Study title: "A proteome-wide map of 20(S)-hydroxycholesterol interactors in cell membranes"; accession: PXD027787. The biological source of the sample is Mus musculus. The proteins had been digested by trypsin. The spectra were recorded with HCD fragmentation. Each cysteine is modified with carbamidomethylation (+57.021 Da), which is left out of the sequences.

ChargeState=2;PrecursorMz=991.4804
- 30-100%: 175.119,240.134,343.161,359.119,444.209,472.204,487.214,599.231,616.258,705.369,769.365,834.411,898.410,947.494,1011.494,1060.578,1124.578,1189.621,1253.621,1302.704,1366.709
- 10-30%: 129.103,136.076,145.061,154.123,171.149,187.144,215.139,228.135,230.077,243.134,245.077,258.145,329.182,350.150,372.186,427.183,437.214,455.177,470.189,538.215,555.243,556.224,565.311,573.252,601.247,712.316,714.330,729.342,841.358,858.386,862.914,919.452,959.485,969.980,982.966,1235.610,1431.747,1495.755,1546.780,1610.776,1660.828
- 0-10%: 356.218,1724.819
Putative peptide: [Carbamyl]-TLNDELEIIEGM[Oxidation]KFDR
Match confidence: highly likely, 90%
Modifications: carbamylation on the N-terminus and oxidation on M12
Molecular formula: C84H136N22O31S
Theoretical neutral mass: 1980.9463 Da
Mass error: -0.0 ppm
Intensity explained: 85%
Species: Mus musculus
Neutral mass: 1980.946 Da
Peaks accounted for: 175.12 -> y_1, 437.21 -> y_3, 565.31 -> y_4, 769.37 -> y_6, 898.41 -> y_7, 1011.49 -> y_8, 1124.58 -> y_9, 1253.62 -> y_10, 1366.71 -> y_11, 1495.76 -> y_12, 1610.78 -> y_13, 1724.82 -> y_14, 862.91 -> y_14(2+), 919.45 -> y_15(2+), 145.06 -> b_1, 258.15 -> b_2, 372.19 -> b_3, 487.21 -> b_4, 616.26 -> b_5, 729.34 -> b_6, 858.39 -> b_7, 705.37 -> y_6-64, 834.41 -> y_7-64, 947.49 -> y_8-64, 1060.58 -> y_9-64, 1189.62 -> y_10-64, 1235.61 -> y_10-18, 1302.70 -> y_11-64, 1431.75 -> y_12-64, 1546.78 -> y_13-64, 1660.83 -> y_14-64, 240.13 -> b_2-18, 470.19 -> b_4-17, 599.23 -> b_5-17, 712.32 -> b_6-17, 841.36 -> b_7-17, 959.49 -> precursor-64(2+), 982.97 -> precursor-17(2+), 215.14 -> internal EL-28, 228.14 -> internal LN, 230.08 -> internal ND, 243.13 -> internal EL, 245.08 -> internal DE, 343.16 -> internal LND, 356.22 -> internal LEI, 359.12 -> internal NDE, 472.20 -> internal LNDE